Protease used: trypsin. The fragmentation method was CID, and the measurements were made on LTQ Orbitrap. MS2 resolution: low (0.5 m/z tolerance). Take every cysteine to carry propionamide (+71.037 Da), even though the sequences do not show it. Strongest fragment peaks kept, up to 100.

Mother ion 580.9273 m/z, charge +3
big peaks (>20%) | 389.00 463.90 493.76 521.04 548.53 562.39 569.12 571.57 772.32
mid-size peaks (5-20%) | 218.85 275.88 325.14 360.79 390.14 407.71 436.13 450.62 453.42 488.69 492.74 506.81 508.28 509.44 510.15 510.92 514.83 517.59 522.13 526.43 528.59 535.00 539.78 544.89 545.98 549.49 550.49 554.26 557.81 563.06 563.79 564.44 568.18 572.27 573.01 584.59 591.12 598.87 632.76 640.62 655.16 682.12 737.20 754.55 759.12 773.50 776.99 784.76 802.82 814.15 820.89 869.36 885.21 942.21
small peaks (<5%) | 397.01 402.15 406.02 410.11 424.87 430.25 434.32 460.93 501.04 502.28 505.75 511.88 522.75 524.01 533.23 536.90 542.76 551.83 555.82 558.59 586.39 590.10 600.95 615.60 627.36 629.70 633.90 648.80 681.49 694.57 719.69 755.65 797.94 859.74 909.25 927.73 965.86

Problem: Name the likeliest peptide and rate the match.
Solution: TAIHDFEGDQTYSEK
Certainty: 99%
Lower-ranked matches: none in contention

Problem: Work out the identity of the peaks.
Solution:
- 627.36: y5
- 528.59: y9^2
- 784.76: y13^2
- 407.71: b7^2
- 493.76: b9^2
- 557.81: b10^2

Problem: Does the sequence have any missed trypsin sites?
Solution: No.

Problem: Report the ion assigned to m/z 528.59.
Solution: The ion y9^2 accounts for m/z 528.59: the last 9 residues (EGDQTYSEK), charge 2+.